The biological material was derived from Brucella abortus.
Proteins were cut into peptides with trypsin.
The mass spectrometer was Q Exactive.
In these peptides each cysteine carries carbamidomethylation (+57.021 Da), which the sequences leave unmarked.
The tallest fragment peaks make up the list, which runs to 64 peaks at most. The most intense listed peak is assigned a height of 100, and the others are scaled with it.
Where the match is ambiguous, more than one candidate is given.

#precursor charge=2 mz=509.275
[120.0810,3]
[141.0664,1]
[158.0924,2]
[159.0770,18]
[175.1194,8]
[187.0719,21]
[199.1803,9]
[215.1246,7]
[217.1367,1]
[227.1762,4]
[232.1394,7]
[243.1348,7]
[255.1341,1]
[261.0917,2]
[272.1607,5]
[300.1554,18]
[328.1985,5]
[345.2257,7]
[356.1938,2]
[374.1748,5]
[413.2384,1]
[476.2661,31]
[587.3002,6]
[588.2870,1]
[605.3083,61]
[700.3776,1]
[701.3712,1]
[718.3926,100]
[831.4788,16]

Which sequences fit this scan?
#1 DAILEMLGR (99%)

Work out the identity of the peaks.
ion	m/z
y1	175.12
y2	232.14
y3	345.23
y4	476.27
y5	605.31
y6	718.39
y7	831.48
b2	187.07
b3	300.16
b4	413.24
y1-NH3	158.09
y3-NH3	328.20
y5-H2O	587.30
y5-NH3	588.29
y6-H2O	700.38
y6-NH3	701.37
a2	159.08
a3	272.16
int IL-CO	199.18
int IL	227.18
int LE	243.13
int EM	261.09
int LEM	374.17